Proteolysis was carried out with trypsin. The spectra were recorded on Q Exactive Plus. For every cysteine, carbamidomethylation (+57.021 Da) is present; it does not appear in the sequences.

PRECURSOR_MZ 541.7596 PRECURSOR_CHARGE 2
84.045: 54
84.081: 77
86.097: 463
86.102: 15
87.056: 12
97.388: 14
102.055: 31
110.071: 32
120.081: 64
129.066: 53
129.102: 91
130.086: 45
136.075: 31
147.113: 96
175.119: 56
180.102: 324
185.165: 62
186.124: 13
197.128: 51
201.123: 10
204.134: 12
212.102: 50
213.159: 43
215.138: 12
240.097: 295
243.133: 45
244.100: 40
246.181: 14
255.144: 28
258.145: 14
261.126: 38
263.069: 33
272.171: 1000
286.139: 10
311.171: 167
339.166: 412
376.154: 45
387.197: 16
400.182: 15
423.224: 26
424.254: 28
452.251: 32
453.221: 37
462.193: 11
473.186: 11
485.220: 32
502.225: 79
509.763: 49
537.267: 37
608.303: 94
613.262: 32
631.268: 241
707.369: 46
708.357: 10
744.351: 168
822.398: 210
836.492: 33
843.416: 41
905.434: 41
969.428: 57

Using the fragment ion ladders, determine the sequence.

A precursor at m/z 541.7596 with charge 2+ means a neutral mass of 1081.505 Da.

For the y series, read from the C-terminus and start from water plus a proton (19.018):
y1 147.113: +128.095 = K
y3 423.224: +276.111 = perhaps E + F (order unknown)
y4 537.267: +114.043 = N
y5 608.303: +71.036 = A
y6 707.369: +99.066 = V
y7 822.398: +115.029 = D
y8 969.428: +147.030 = M(+15.99)
From the final y ion to the whole peptide (MH+): 113.08 = L/I

b series | from N-terminus | start H+ (1.007):
b2 261.126: +260.119 = perhaps L/I + M(+15.99), or P + Y (order unknown)
b3 376.154: +115.028 = D

From these steps alone: LM(ox)DVAN[gap 276.111]K. Mass does not tell L from I, so L stands for either.

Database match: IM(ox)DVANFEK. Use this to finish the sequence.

276.111 = FE (calculated 276.111)
The peptide's calculated mass is 1081.511 Da.

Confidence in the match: probable
Annotation: 84.045 [Imm-E-H2O] | 84.081 [Imm-K-NH3] | 86.097 [Imm-L/I] | 87.056 [Imm-N] | 102.055 [Imm-E] | 120.081 [Imm-F] | 129.102 [y1-H2O+] | 130.086 [y1-NH3+] | 147.113 [y1+] | 197.128 [b2-CH4SO+] | 258.145 [y2-H2O+] | 261.126 [b2+] | 286.139 [int. DVA] | 376.154 [b3+] | 400.182 [int. DVAN] | 423.224 [y3+] | 453.221 [y8-CH4SO++] | 485.220 [y8++] | 509.763 [precursor-CH4SO++] | 537.267 [y4+] | 608.303 [y5+] | 707.369 [y6+] | 822.398 [y7+] | 905.434 [y8-CH4SO+] | 969.428 [y8+]